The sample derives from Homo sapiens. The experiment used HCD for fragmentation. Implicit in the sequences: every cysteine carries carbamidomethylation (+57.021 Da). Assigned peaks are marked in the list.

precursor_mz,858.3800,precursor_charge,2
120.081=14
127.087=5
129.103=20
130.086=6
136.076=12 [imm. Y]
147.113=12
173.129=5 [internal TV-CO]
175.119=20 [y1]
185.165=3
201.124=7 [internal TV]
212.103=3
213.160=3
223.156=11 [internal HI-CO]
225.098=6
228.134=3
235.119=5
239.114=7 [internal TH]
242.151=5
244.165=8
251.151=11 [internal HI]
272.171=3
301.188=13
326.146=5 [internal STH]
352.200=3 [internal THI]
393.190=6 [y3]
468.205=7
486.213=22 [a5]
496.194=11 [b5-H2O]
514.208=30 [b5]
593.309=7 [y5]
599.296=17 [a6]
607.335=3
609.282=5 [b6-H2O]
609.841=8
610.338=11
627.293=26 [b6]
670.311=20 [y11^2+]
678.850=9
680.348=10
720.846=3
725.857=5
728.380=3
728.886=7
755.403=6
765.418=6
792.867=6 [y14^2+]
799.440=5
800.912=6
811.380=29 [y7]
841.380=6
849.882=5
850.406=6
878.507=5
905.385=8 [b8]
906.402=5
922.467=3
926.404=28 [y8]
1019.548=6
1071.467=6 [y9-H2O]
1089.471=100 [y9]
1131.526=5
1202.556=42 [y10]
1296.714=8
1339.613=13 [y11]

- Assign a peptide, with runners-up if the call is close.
    MGSTHIYDMSTVMSR	99%

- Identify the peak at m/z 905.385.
  m/z 905.385 is b8: the first 8 residues (MGSTHIYD), charge 1+.

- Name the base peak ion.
  Peak m/z 1089.471 -> y9: the last 9 residues (YDMSTVMSR), charge 1+.

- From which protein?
  Splicing factor 3B subunit 2 (SF3B2, Q13435), residues 800 to 814.